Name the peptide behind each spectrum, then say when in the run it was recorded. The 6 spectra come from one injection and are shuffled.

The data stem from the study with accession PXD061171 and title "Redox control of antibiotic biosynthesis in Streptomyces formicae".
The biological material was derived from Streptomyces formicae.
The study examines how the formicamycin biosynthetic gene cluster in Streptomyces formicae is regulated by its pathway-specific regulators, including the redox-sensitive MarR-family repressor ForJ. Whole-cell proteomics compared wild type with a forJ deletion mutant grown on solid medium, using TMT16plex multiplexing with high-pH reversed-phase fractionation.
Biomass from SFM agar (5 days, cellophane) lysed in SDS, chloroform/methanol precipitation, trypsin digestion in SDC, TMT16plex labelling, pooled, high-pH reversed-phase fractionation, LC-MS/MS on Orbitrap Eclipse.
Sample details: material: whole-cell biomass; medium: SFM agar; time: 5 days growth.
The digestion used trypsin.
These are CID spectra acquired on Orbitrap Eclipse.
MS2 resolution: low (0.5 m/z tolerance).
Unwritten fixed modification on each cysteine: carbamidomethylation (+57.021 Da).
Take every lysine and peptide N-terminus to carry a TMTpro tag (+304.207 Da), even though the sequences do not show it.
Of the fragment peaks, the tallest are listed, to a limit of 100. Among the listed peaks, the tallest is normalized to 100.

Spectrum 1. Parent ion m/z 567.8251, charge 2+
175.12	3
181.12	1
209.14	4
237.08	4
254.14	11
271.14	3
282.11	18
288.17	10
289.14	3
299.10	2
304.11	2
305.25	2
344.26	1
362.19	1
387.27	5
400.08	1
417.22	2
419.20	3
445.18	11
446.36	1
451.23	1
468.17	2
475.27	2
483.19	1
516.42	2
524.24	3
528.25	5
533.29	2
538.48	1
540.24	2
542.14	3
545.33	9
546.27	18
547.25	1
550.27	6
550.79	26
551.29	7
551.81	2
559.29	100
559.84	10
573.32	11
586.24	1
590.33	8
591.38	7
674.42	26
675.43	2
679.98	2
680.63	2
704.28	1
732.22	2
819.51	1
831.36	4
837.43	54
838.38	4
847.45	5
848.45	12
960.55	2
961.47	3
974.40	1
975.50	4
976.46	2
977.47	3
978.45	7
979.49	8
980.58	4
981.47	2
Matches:
  GLDQELR, probability 99%
Ion assignments: 175.12 is y1 | 288.17 is y2 | 545.33 is y4 | 387.27 is y6^2 | 590.33 is b3 | 847.45 is b5 | 960.55 is b6 | 271.14 is y2-17 | 528.25 is y4-17 | 573.32 is b3-17 | 559.29 is parent-18^2
RT (min): 50.7

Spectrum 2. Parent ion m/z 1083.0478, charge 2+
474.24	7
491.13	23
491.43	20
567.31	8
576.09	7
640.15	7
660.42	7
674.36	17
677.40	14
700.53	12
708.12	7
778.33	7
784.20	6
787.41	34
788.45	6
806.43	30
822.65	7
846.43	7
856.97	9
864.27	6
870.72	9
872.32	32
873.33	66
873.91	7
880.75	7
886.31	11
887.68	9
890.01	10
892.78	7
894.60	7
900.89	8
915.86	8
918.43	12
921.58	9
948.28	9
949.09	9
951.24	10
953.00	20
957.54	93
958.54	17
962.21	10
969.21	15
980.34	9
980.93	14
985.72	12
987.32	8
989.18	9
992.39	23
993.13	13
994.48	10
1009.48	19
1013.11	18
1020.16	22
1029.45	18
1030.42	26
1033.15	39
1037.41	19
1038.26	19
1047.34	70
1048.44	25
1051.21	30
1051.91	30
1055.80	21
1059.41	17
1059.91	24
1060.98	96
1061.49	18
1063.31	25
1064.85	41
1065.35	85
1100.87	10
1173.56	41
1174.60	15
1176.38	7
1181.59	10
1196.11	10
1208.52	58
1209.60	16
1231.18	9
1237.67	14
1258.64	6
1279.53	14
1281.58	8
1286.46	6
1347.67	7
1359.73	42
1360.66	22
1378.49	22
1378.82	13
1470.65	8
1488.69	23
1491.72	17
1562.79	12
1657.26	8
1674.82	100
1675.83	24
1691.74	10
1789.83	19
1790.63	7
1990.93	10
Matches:
  ADWEWTDAVLAEAVER, probability 99%
Ion assignments: 474.24 is y4 | 674.36 is y6 | 787.41 is y7 | 957.54 is y9 | 1173.56 is y11 | 1359.73 is y12 | 1488.69 is y13 | 1674.82 is y14 | 1789.83 is y15 | 491.13 is b2 | 677.40 is b3 | 806.43 is b4 | 992.39 is b5 | 1208.52 is b7 | 1279.53 is b8 | 1378.49 is b9 | 1491.72 is b10 | 1562.79 is b11 | 1691.74 is b12 | 1990.93 is b15 | 1470.65 is y13-18 | 778.33 is a4 | 958.54 is y9+i | 1174.60 is y11+i | 1209.60 is b7+i | 1675.83 is y14+i
RT (min): 100.0

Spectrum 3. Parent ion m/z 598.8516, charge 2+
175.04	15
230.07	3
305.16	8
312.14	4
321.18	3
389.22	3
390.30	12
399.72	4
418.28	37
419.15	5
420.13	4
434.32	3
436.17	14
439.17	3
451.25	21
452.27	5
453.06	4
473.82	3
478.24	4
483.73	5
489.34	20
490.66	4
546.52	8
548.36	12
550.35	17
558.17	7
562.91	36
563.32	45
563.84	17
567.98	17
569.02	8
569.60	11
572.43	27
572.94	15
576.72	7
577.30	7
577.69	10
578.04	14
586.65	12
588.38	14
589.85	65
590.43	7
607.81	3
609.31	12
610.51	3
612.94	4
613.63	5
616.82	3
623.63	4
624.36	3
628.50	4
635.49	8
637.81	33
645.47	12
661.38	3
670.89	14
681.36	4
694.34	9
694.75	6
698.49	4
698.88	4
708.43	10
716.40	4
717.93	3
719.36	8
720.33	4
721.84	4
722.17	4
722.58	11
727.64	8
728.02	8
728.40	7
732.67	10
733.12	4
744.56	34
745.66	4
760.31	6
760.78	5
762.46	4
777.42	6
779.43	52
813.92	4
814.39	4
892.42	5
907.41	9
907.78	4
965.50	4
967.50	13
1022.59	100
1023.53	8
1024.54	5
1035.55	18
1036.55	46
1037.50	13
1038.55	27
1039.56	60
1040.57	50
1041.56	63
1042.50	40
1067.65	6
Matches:
  IAVGVYDR, probability 99%
Ion assignments: 175.04 is y1 | 609.31 is y5 | 708.43 is y6 | 779.43 is y7 | 418.28 is b1 | 489.34 is b2 | 588.38 is b3 | 645.47 is b4 | 744.56 is b5 | 907.41 is b6 | 1022.59 is b7 | 436.17 is y3-17 | 762.46 is y7-17 | 390.30 is a1 | 589.85 is parent-18^2 | 419.15 is b1+i | 610.51 is y5+i | 745.66 is b5+i | 1023.53 is b7+i
RT (min): 62.2

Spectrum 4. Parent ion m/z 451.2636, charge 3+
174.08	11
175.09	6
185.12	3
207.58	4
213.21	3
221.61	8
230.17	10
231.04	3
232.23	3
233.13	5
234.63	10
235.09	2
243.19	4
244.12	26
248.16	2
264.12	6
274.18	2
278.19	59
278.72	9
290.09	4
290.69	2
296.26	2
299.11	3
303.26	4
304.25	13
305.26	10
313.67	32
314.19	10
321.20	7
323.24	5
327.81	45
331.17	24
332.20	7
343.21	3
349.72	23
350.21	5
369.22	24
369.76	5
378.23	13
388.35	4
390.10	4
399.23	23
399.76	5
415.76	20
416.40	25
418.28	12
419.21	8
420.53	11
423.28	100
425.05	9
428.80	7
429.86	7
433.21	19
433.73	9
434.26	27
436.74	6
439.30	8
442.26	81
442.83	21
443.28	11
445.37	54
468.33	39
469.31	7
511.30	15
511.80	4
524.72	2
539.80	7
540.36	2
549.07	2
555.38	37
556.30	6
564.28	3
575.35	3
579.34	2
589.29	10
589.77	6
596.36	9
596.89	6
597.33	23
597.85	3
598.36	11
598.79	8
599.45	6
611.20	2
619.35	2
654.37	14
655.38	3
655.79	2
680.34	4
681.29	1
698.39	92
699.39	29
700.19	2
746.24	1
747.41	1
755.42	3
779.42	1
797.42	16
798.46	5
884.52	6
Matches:
  HLVTEHGVR, probability 99%
Ion assignments: 274.18 is y2 | 331.17 is y3 | 468.33 is y4 | 234.63 is y4^2 | 597.33 is y5 | 698.39 is y6 | 349.72 is y6^2 | 797.42 is y7 | 399.23 is y7^2 | 442.26 is b1 | 555.38 is b2 | 278.19 is b2^2 | 654.37 is b3 | 327.81 is b3^2 | 755.42 is b4 | 378.23 is b4^2 | 884.52 is b5 | 442.83 is b5^2 | 511.30 is b6^2 | 539.80 is b7^2 | 589.29 is b8^2 | 314.19 is y3-17 | 369.22 is b4-18^2 | 433.73 is b5-18^2 | 445.37 is parent-18^3 | 469.31 is y4+i | 556.30 is b2+i | 655.38 is b3+i | 699.39 is y6+i | 798.46 is y7+i
RT (min): 37.5

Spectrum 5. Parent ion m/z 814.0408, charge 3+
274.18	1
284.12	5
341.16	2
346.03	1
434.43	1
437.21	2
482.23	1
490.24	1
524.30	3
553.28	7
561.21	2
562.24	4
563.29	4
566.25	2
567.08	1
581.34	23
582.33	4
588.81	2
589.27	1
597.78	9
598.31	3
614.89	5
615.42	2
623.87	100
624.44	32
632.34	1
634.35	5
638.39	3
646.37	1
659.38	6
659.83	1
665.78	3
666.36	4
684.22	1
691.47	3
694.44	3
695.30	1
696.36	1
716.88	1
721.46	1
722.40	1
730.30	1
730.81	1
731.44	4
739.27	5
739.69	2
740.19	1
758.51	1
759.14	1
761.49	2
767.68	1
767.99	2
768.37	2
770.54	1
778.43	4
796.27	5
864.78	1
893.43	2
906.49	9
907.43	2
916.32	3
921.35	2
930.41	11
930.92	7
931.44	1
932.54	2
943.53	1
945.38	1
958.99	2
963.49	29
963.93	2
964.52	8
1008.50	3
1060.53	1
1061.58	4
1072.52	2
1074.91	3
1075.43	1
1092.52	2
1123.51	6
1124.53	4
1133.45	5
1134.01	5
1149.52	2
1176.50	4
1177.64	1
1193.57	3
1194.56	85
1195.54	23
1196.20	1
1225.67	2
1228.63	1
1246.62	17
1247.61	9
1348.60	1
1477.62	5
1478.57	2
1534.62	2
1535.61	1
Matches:
  EEAGSDDDAPGEGPDIGSYVR, probability 99%
Ion assignments: 524.30 is y4 | 581.34 is y5 | 694.44 is y6 | 906.49 is y8 | 963.49 is y9 | 1149.52 is y11 | 1246.62 is y12 | 623.87 is y12^2 | 659.38 is y13^2 | 634.35 is b3 | 691.47 is b4 | 778.43 is b5 | 1008.50 is b7 | 1123.51 is b8 | 1194.56 is b9 | 597.78 is b9^2 | 1477.62 is b12 | 739.27 is b12^2 | 1133.45 is b20^2 | 566.25 is y11-18^2 | 614.89 is y12-18^2 | 1176.50 is b9-18 | 665.78 is b11-18^2 | 930.41 is b16^2 or y19-18^2 | 582.33 is y5+i | 695.30 is y6+i | 907.43 is y8+i | 1177.64 is b9-18+i | 1195.54 is b9+i | 1247.61 is y12+i | 1478.57 is b12+i
RT (min): 61.9

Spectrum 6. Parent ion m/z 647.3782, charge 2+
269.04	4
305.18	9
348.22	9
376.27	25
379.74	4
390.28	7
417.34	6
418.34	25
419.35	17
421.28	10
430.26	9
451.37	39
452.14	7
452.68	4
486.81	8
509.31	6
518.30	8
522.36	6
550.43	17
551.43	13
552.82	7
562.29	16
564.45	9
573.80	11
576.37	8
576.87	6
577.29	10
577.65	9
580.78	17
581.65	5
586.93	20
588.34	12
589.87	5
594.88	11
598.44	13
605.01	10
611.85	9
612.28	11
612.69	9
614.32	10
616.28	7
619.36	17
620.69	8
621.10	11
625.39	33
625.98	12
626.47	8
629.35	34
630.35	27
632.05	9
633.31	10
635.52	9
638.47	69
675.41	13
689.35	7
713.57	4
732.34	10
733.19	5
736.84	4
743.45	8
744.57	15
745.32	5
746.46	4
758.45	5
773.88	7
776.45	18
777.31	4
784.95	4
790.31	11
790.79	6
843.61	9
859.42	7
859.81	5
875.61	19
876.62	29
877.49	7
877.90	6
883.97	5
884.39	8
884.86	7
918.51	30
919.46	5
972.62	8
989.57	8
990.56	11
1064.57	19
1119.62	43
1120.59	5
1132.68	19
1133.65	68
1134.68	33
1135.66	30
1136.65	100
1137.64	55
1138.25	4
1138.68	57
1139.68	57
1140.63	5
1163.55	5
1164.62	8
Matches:
  AWLTTLER, probability 99%
Ion assignments: 417.34 is y3 | 518.30 is y4 | 619.36 is y5 | 732.34 is y6 | 918.51 is y7 | 376.27 is b1 | 562.29 is b2 | 675.41 is b3 | 776.45 is b4 | 990.56 is b6 | 1119.62 is b7 | 758.45 is b4-18 | 859.42 is b5-18 | 972.62 is b6-18 | 348.22 is a1 | 638.47 is parent-18^2 | 733.19 is y6+i | 777.31 is b4+i | 919.46 is y7+i | 1120.59 is b7+i
RT (min): 81.5